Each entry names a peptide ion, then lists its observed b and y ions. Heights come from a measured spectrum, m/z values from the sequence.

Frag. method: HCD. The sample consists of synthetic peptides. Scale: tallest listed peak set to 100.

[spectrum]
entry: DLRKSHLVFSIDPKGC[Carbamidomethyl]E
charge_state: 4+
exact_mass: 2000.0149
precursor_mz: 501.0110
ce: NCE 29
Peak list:
(148.060,65.4)[y1] (229.118,12.8)[b2] (295.634,22.3)[y5²⁺] (353.147,5.6)[y6²⁺] (395.224,7.3)[b10³⁺] (425.748,5.4)[b7²⁺]
(471.261,8.5)[b12³⁺] (475.283,15.7)[b8²⁺] (493.208,7.0)[y4] (548.817,17.1)[b9²⁺] (590.260,56.2)[y5] (592.333,100.0)[b10²⁺]
(600.346,3.4)[b5] (618.661,6.9)[b16³⁺] (648.875,22.4)[b11²⁺] (705.287,12.9)[y6] (706.388,22.0)[b12²⁺]

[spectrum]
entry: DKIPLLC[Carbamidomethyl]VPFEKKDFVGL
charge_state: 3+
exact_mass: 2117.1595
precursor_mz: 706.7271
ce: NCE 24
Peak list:
(132.102,4.6)[y1] (189.123,1.4)[y2] (244.129,27.8)[b2] (357.213,32.7)[b3] (420.736,2.0)[b7²⁺] (470.270,0.9)[b8²⁺]
(567.350,0.7)[b5] (590.324,6.7)[y10²⁺] (678.382,4.1)[y6] (719.874,1.9)[y12²⁺] (776.416,3.4)[y13²⁺] (832.958,1.9)[y14²⁺]
(840.465,1.7)[b7] (842.461,0.9)[b14²⁺] (881.484,100.0)[y15²⁺] (938.026,17.4)[y16²⁺] (939.533,1.9)[b8] (965.529,1.1)[b16²⁺]
(1179.641,5.4)[y10]

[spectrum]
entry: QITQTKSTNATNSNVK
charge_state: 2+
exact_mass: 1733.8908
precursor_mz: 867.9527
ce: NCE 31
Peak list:
(147.113,8.5)[y1] (242.150,37.8)[b2] (343.198,34.3)[b3] (360.224,13.9)[y3] (447.256,14.6)[y4] (561.299,13.6)[y5]
(662.347,15.2)[y6] (688.344,44.0)[b13²⁺] (747.381,89.7)[y14²⁺] (948.474,38.5)[y9] (1035.506,100.0)[y10] (1163.601,54.8)[y11]
(1264.649,17.4)[y12] (1493.755,12.5)[y14]

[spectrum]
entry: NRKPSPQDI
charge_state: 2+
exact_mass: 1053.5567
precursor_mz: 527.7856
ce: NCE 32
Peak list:
(132.102,23.6)[y1] (247.129,24.9)[y2] (248.653,7.9)[b4²⁺] (271.151,42.6)[b2] (292.169,8.8)[b5²⁺] (340.696,25.0)[b6²⁺]
(375.187,6.2)[y3] (399.246,60.0)[b3] (404.725,31.5)[b7²⁺] (462.238,100.0)[b8²⁺] (472.240,54.8)[y4] (496.299,9.8)[b4]

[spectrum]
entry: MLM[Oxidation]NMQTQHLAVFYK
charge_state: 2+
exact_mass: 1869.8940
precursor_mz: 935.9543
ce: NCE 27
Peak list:
(310.176,55.3)[y2] (457.245,70.0)[y3] (556.313,34.8)[y4] (627.350,32.2)[y5] (707.836,29.5)[b12²⁺] (813.892,100.0)[y13²⁺]
(877.493,31.1)[y7] (1106.599,50.6)[y9] (1234.658,27.5)[y10] (1244.558,22.6)[b10] (1315.596,32.8)[b11] (1414.664,56.2)[b12]
(1479.741,23.9)[y12]

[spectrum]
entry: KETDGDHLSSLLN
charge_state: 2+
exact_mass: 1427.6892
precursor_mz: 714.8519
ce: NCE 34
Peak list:
(133.061,88.1)[y1] (246.145,68.3)[y2] (258.145,14.8)[b2] (359.193,5.3)[b3] (359.229,2.2)[y3] (392.167,71.7)[b7²⁺]
(448.709,70.2)[b8²⁺] (474.219,28.3)[b4] (492.225,86.6)[b9²⁺] (531.241,3.8)[b5] (533.293,1.7)[y5] (535.741,100.0)[b10²⁺]
(592.283,45.2)[b11²⁺] (646.268,23.8)[b6] (648.825,24.2)[b12²⁺] (783.327,49.8)[b7] (896.411,32.3)[b8] (983.443,12.6)[b9]
(1070.475,20.5)[b10] (1171.559,5.9)[y11] (1183.559,27.2)[b11] (1296.643,5.8)[b12] (1300.602,2.2)[y12]

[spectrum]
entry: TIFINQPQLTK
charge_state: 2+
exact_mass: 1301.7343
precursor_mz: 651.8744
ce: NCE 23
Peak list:
(147.113,6.8)[y1] (215.139,65.0)[b2] (248.160,13.9)[y2] (361.245,5.9)[y3] (362.207,47.1)[b3] (414.732,3.5)[y7²⁺]
(471.274,2.7)[y8²⁺] (475.292,9.9)[b4] (489.303,1.3)[y4] (544.809,100.0)[y9²⁺] (586.356,41.8)[y5] (589.334,3.9)[b5]
(601.351,2.8)[y10²⁺] (714.414,9.0)[y6] (717.393,6.4)[b6] (814.446,0.2)[b7] (828.457,48.6)[y7] (941.541,23.6)[y8]
(1055.588,2.0)[b9] (1088.610,59.0)[y9] (1156.636,1.0)[b10]